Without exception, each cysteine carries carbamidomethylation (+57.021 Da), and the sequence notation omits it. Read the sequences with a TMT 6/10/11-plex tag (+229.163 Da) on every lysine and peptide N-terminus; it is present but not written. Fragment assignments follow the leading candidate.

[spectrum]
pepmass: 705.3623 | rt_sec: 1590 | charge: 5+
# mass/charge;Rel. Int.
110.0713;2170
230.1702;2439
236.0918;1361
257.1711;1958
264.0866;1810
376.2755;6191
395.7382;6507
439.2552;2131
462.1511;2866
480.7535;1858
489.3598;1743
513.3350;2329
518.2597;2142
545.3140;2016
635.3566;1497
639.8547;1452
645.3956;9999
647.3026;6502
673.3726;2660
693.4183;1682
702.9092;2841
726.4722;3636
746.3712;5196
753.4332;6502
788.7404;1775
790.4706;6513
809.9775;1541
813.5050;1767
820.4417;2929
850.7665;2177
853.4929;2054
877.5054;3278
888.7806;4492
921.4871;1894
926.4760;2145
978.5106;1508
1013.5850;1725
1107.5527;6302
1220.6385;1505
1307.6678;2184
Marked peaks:
  110.0713 immonium H
  230.1702 tag ion
  257.1711 y2^2
  376.2755 y1
  513.3350 y2
  518.2597 b2
  647.3026 b3
  673.3726 int. AEKD
  746.3712 b4
  788.7404 y15^3
  850.7665 y16^3
  888.7806 y17^3
  926.4760 y18^3
Peptide call: CQEVINWLDRNQMAEKDEYEHK (confidence 90%)
PTMs: only the fixed ones | Molecular formula: C144[13C]12H243N38[15N]3O47S2 | Monoisotopic mass: 3521.7640 Da | Backbone bonds with an ion: 8 of 21 | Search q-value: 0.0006 | Source protein: Heat shock-related 70 kDa protein 2 (HSPA2, P54652) | Protein positions: 577-598 | Protein's organism: Homo sapiens | Observed mass: 3521.775 Da | Residues whose order the peaks leave open: C1-Q2, L8-E20

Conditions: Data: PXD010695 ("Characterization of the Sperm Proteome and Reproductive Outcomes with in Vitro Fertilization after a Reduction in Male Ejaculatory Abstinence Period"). Biological source: Homo sapiens. Sample details: material: sperm from semen; clinical group: normal. Enzyme used for proteolysis: trypsin. Instrument: Orbitrap Fusion, HCD.